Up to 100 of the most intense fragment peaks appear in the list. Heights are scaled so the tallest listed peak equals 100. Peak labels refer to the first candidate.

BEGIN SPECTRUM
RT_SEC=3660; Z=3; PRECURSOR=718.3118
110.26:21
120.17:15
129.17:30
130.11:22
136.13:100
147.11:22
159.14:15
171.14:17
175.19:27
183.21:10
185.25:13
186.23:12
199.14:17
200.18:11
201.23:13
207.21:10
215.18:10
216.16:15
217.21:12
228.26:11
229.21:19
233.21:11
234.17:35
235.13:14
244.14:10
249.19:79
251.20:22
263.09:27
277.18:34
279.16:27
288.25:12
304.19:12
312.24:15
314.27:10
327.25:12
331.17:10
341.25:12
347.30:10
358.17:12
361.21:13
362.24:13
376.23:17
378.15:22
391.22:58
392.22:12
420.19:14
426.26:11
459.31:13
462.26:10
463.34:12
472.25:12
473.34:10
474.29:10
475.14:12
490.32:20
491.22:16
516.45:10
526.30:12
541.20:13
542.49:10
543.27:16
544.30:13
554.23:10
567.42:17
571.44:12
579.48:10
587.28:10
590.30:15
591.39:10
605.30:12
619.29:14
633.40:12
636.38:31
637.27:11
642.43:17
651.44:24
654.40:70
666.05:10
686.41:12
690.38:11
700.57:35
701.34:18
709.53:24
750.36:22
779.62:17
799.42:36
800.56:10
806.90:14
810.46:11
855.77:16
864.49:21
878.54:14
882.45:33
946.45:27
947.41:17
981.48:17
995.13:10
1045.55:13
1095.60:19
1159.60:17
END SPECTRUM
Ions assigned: 147.11 = y1, 234.17 = y2, 420.19 = y3, 567.42 = y4, 810.46 = y6, 571.44 = y9++, 651.44 = y10++, 700.57 = y11++, 750.36 = y12++, 806.90 = y13++, 864.49 = y14++, 279.16 = b2, 426.26 = b3, 541.20 = b4, 654.40 = b5, 129.17 = y1-H2O, 636.38 = b5-H2O, 251.20 = a2, 110.26 = immonium H, 120.17 = immonium F, 136.13 = immonium Y, 159.14 = immonium W, 637.27 = b5-H2O iso1
Best match: YDM(ox)DLVVC(cam)GHHQDFWSK
Confidence: confident, 99%
Alternative assignments: none found
PTMs: oxidation on M3 and carbamidomethylation on C8 | Chemical formula: C95H133N25O29S2 | Calculated mass: 2151.9142 Da | Bond coverage: 12 of 16

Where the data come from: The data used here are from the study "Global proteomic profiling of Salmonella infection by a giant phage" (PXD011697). The sample originates from Salmonella phage SPN3US. Sample conditions: material: cells; medium: M9CA medium with glucose. Peptides were generated by digestion with trypsin. Acquisition instrument: Orbitrap Fusion Lumos. Expect fragment mass errors of up to 0.5 m/z.